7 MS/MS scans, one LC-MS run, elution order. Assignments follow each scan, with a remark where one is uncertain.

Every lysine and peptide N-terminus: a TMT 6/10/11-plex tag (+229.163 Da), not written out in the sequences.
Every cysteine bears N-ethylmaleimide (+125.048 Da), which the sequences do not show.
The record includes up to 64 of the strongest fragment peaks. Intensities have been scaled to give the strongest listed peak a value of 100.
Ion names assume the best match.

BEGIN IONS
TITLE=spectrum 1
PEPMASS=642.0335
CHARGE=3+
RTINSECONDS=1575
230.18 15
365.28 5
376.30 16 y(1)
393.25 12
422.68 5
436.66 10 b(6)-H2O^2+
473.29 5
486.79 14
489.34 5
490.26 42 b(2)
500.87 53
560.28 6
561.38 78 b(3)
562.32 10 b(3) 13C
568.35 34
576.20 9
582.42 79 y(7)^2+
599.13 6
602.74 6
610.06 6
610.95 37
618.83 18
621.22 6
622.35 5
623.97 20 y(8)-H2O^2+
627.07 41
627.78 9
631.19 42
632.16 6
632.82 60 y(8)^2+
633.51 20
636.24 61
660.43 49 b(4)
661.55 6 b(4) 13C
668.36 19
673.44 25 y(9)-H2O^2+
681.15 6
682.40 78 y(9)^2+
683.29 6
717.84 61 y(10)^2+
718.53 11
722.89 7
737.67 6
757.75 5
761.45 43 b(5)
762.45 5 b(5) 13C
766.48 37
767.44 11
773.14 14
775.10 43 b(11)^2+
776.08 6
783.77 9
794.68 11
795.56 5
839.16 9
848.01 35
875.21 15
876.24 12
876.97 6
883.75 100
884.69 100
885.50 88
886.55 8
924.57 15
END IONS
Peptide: FLAVTELHMNYK
Certainty: leaning

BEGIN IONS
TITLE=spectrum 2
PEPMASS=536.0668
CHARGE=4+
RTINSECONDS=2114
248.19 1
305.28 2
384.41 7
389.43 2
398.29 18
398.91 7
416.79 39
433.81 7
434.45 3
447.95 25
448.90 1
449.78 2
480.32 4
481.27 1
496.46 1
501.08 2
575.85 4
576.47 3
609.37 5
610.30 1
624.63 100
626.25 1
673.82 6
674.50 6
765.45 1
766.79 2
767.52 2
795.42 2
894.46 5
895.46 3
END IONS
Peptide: unidentified

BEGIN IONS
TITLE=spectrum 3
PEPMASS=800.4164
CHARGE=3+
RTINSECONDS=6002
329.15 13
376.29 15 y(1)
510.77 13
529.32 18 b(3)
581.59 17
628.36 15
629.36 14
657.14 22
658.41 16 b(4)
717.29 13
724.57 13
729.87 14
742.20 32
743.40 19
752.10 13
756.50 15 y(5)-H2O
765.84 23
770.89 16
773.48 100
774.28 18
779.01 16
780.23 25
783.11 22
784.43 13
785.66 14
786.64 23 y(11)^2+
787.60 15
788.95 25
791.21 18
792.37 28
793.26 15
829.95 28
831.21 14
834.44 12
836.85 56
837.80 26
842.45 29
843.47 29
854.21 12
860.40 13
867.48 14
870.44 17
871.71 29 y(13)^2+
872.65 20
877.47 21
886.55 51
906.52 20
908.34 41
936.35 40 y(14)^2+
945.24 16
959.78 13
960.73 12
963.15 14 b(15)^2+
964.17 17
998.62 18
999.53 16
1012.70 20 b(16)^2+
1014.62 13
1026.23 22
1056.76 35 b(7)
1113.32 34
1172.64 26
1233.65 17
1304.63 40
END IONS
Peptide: ADIEVACYGYEGIDAVK
Certainty: tentative

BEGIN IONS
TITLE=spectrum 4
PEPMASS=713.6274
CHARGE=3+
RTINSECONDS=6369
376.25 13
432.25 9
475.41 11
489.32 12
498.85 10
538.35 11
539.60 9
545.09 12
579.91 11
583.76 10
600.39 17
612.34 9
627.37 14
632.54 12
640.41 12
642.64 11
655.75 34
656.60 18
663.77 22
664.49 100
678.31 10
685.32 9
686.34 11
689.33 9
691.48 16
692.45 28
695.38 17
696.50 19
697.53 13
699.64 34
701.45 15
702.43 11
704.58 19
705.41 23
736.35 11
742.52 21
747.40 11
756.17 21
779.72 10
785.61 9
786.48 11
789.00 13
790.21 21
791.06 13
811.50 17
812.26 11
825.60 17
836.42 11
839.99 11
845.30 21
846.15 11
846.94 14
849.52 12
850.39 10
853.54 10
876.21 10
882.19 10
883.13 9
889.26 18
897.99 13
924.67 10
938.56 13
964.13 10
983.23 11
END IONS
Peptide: no peptide assigned

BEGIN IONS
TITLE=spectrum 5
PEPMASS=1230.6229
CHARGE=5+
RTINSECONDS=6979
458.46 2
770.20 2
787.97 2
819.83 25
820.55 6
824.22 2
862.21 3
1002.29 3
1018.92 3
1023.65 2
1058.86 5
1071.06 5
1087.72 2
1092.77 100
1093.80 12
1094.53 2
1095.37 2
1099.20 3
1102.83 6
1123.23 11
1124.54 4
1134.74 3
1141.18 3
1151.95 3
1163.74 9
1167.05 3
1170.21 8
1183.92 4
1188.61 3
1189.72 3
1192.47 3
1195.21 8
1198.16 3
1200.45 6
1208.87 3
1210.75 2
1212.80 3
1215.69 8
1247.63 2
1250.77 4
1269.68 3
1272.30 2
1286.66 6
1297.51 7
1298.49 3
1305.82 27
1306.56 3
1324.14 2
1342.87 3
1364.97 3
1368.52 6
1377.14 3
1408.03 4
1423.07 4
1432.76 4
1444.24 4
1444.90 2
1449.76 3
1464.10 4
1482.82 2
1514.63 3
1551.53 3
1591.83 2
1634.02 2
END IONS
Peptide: unassigned

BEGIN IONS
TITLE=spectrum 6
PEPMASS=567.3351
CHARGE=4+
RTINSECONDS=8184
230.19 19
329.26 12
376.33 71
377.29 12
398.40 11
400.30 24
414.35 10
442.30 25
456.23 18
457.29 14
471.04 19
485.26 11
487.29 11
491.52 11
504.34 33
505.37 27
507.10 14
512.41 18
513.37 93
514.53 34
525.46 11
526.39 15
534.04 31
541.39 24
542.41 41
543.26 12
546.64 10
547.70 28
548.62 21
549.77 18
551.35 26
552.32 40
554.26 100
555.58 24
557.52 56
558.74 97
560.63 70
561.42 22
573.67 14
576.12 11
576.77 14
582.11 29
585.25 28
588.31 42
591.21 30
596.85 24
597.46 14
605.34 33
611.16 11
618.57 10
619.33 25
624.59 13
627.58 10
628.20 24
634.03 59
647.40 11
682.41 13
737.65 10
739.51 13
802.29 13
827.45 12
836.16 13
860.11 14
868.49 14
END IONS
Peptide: no reliable match

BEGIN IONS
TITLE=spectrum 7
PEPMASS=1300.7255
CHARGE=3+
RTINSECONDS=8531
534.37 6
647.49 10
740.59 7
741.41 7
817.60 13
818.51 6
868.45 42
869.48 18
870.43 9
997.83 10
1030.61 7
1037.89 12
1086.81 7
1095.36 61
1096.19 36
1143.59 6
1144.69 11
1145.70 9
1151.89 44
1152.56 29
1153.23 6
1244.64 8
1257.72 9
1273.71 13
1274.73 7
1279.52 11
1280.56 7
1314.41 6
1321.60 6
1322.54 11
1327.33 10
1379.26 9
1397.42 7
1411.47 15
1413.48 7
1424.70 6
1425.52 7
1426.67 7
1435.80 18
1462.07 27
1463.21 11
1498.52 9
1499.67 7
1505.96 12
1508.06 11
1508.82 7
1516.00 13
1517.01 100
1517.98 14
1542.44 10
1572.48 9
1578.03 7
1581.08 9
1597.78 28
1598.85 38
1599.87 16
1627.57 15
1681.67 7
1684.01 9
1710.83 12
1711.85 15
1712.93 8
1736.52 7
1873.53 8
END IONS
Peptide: none found

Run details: The material is from Mus musculus. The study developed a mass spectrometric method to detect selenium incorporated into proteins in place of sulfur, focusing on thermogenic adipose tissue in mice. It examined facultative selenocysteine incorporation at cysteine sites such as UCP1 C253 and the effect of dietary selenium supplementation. Digested with trypsin. MS/MS on LTQ Orbitrap Velos, fragmentation by CID. Fragment m/z values are accurate only to about 0.5.